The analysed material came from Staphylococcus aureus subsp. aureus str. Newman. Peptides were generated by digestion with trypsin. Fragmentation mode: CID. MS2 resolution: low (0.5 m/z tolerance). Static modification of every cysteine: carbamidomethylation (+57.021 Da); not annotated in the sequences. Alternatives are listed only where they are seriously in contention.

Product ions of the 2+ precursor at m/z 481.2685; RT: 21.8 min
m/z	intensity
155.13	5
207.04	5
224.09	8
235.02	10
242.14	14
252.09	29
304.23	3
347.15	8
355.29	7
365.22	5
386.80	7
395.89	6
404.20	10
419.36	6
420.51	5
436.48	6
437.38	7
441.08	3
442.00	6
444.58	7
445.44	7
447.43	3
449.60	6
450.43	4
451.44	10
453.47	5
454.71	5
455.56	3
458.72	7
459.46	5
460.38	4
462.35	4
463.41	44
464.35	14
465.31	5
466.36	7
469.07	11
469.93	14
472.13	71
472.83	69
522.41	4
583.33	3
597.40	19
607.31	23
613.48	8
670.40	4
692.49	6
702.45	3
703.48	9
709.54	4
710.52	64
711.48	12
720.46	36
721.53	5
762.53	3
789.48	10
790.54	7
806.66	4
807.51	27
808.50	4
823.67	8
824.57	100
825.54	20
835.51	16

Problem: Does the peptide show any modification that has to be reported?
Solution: Yes - a heavy SILAC label on K8.

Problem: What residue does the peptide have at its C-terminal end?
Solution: Lysine, i.e. K.

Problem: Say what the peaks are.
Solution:
- 155.13: y1
- 235.02: b2-17
- 242.14: y2
- 252.09: b2
- 347.15: b3-18
- 355.29: y3
- 365.22: b3
- 462.35: b4-17
- 466.36: y4-17
- 472.13: parent-18^2
- 597.40: y5
- 607.31: b5
- 702.45: b6-18
- 703.48: b6-17
- 710.52: y6
- 711.48: y6 13C
- 720.46: b6
- 721.53: b6 13C
- 789.48: b7-18
- 807.51: b7
- 808.50: b7 13C
- 824.57: y7
- 825.54: y7 13C

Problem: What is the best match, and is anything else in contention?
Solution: HNLNQLSK[Label:13C(6)15N(2)]
P(correct): 99%

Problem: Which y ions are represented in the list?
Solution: y1, y2, y3, y5, y6 and y7.

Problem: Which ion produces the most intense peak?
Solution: That peak, m/z 824.57, is y7: the last 7 residues (NLNQLSK), charge 1+.

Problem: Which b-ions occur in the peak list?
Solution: b2, b3, b5, b6 and b7.

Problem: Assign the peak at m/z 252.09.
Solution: m/z 252.09: b2, the first 2 residues (HN), charge 1+.